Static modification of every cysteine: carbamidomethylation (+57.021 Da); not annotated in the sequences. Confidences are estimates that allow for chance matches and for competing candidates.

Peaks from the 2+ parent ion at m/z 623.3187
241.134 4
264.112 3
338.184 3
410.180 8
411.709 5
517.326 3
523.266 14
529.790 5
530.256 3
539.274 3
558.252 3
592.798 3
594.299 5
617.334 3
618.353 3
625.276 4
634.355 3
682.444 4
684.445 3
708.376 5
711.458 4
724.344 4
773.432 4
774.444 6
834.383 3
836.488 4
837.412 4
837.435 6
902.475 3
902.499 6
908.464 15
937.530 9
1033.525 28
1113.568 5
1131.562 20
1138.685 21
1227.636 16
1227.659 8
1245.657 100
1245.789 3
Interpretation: ISHAEAVEAYR, 75% or other, 25%
What each peak is: 338.184 = b3, 523.266 = y9++, 558.252 = y10-NH3++, 708.376 = b7, 837.412 = b8, 908.464 = b9

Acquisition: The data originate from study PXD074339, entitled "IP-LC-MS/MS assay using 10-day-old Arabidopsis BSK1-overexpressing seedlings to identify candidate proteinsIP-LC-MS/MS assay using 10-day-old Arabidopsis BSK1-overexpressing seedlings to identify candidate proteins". Material from Arabidopsis thaliana was analysed. Experimental condition: material: seedlings; time: 10 days; extract: anti-GFP immunoprecipitation. The protein sample was treated with trypsin for digestion. Note that the data were acquired on timsTOF Pro with CID fragmentation.